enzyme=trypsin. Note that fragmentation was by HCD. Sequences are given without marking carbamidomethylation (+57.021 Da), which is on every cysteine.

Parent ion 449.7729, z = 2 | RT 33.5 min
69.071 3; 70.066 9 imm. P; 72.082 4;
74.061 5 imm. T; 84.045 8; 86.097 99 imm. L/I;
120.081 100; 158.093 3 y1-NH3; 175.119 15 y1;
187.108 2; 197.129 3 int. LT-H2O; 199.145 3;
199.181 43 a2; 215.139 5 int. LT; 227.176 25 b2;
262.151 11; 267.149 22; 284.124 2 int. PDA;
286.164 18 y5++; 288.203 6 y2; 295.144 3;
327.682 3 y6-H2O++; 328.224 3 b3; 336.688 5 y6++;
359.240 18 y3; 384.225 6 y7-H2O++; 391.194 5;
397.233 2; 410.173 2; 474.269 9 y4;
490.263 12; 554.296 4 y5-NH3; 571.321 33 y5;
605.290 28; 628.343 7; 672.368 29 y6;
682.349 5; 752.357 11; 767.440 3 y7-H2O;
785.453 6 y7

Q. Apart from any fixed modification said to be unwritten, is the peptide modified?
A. No, none to report.

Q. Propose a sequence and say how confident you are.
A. ILTPDALR
Conf.: very high
Another precursor seems to contribute: FFDVESR/2 at m/z 450.22, with 262.151 [y2], 295.144 [b2], 391.194 [y3], 410.173 [b3], 490.263 [y4], 605.290 [y5], 752.357 [y6]